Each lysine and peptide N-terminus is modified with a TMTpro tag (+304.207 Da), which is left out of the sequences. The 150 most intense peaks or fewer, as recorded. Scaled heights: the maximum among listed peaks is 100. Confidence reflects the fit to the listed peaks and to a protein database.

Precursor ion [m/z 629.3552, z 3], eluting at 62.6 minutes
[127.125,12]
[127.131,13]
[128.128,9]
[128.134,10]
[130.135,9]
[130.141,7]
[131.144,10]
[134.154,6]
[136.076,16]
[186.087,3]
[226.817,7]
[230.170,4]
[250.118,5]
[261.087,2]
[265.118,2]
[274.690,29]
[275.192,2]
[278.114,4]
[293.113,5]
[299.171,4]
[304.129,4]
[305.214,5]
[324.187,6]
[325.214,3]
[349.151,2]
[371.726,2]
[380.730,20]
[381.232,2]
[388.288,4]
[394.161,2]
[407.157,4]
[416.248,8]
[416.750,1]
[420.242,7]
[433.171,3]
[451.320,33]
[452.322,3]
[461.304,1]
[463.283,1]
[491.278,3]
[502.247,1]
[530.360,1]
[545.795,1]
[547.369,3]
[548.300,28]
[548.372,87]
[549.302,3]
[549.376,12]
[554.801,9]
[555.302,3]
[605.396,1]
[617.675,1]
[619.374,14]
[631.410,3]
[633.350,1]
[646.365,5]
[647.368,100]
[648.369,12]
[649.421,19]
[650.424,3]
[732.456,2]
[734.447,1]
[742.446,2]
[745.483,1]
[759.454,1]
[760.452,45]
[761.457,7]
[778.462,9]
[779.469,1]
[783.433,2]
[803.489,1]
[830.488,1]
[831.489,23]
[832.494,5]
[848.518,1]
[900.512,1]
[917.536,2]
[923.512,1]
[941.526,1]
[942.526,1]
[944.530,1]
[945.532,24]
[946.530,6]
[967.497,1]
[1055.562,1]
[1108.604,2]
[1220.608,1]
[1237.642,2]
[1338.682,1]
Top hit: DAGVLANYETPK
Chance of being right: 99%
Modified residues: only the fixed ones
Formula: C72[13C]14H138N16[15N]4O26
Calculated mass: 1885.0442 Da
Precursor mass error: -0.2 ppm
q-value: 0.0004
Fragment ions:
647.368,b4
548.372,y2
760.452,b5
451.320,y1
274.690,y2(2+)
548.300,b3
945.532,b7
831.489,b6
380.730,y4-H2O(2+)
649.421,y3
136.076,imm Y
619.374,a4
127.131,reporter ion
549.376,y2 13C
648.369,b4 13C
127.125,reporter ion
131.144,reporter ion
128.134,reporter ion
128.128,reporter ion
130.135,reporter ion
554.801,y7-H2O(2+)
778.462,y4
420.242,b1
761.457,b5 13C
130.141,reporter ion
134.154,reporter ion
946.530,b7 13C
250.118,int NY-CO
293.113,int YE
305.214,intact tag
832.494,b6 13C
299.171,int LAN
278.114,int NY
407.157,int NYE
186.087,int AN
491.278,b2
555.302,y7-H2O(2+) 13C
452.322,y1 13C
631.410,y3-H2O
549.302,b3 13C
325.214,y3(2+)
650.424,y3 13C
265.118,int YE-CO
742.446,b5-H2O
917.536,a7
1108.604,b8
275.192,y2(2+) 13C
381.232,y4-H2O(2+) 13C
349.151,int ANY
732.456,a5
394.161,int YET
1237.642,b9
941.526,y5
463.283,a2
1055.562,y6
779.469,y4 13C
530.360,y2-H2O
803.489,a6
923.512,y5-H2O
1338.682,b10
942.526,y5 13C
1220.608,b9-NH3

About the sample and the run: Protein digestion was performed with trypsin. Instrument = Orbitrap Fusion Lumos.